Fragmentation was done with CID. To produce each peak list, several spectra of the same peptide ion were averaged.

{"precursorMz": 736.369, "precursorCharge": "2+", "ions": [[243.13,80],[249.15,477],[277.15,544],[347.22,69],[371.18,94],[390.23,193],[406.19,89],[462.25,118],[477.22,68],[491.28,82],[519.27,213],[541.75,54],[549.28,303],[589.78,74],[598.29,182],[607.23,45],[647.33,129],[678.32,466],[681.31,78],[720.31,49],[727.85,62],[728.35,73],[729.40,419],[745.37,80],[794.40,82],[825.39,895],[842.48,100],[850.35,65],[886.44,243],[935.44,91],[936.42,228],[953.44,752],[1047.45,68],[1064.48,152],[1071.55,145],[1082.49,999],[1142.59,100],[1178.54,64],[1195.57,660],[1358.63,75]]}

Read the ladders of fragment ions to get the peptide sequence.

In neutral form, the 2+ precursor at m/z 736.369 has a mass of 1470.723 Da.

We read the y series from the C-terminus, starting from water plus a proton (19.018):
y(n) 347.22: +328.20 = a gap, not read here
y(n) 462.25: +115.03 = D
y(n) 549.28: +87.03 = S
y(n) 678.32: +129.04 = E
y(n) 825.39: +147.07 = F
y(n) 953.44: +128.05 = Q
y(n) 1082.49: +129.05 = E
y(n) 1195.57: +113.08 = L/I
y(n) 1358.63: +163.06 = Y
Difference between MH+ and the last y ion: 113.10 = L/I

From a start of one proton (1.007), the b ions read from the N-terminal end:
b2 277.15: +276.14 = possibly L/I + Y
b3 390.23: +113.08 = L/I
b4 519.27: +129.04 = E
b5 647.33: +128.06 = Q
b6 794.40: +147.07 = F

That gives LYLEQFESD<328.20>; these steps do not settle the rest. I and L are not distinguished.

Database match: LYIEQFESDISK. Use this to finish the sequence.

- ISK: calculated 328.211, observed 328.20
Peptide mass: 1470.724 Da (calculated).

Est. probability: 0.99
Annotation: y3+ = 347.22 | y4+ = 462.25 | y5+ = 549.28 | y6+ = 678.32 | y7+ = 825.39 | y8+ = 953.44 | y8++ = 477.22 | y9+ = 1082.49 | y9++ = 541.75 | y10+ = 1195.57 | y10++ = 598.29 | y11+ = 1358.63 | b2+ = 277.15 | b3+ = 390.23 | b4+ = 519.27 | b5+ = 647.33 | b6+ = 794.40 | y8-H2O+ = 935.44 | y8-NH3+ = 936.42 | y9-H2O+ = 1064.48 | y10-NH3+ = 1178.54 | y10-NH3++ = 589.78 | a2+ = 249.15 | a4+ = 491.28 | parent-NH3++ = 727.85 | int(IE) = 243.13 | int(IEQ) = 371.18 | int(YIE) = 406.19 | parent-NH3++ isotope = 728.35